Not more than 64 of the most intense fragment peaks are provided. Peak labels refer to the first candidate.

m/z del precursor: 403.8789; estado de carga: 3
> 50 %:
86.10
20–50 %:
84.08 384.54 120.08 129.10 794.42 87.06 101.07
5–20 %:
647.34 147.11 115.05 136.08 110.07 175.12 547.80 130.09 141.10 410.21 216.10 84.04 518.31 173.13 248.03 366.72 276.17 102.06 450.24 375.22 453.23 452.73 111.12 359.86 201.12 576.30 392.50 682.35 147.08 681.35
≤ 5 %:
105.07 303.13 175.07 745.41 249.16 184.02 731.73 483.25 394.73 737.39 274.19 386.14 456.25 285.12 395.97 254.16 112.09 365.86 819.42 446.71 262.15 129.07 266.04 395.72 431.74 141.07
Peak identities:
175.12 y1+ +R
276.17 y2+ +T
518.31 y3+ +K[GG]
647.34 y4+ +E
794.42 y5+ +F
201.12 b2+ +IS
452.73 y6-H2O++
453.23 y6-NH3++
173.13 a2+
285.12 int SSQ-H2O
303.13 int SSQ
84.04 imm E-H2O
86.10 imm L/I
101.07 imm Q
102.06 imm E
112.09 imm R-NH3
120.08 imm F
Suggested sequence: ISSQFEK[GG]TR (prob. 0.99)
Mods: a diglycine remnant of ubiquitin on K7
Chemical formula: C51H84N16O18
Theoretical neutral mass: 1208.6149 Da
Precursor error: -0.1 ppm
Explained intensity: 42%
Bonds covered: 6 of 8
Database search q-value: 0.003
Protein: DNA-directed RNA polymerase III subunit RPC2 (Polr3b, P59470)
Position in protein: 455-463
Species: Mus musculus
Neutral mass: 1208.615 Da
Order not shown by the fragments: I1-S2, S3-Q4

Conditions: Species: Mus musculus. The study profiles protein ubiquitination in mouse macrophages polarized by different stimuli. Macrophages treated with PBS (control), LPS (pro-inflammatory) or IL-4 (alternative stimulation) were subjected to ubiquitin-remnant (K-ε-GG) peptide enrichment and label-free LC-MS/MS, one run per condition. Sample conditions: material: macrophages; treatment: interleukin-4; extract: K-ε-GG ubiquitin remnant peptide enrichment. For digestion, trypsin was used. The instrument was Q Exactive, and the fragmentation method was HCD.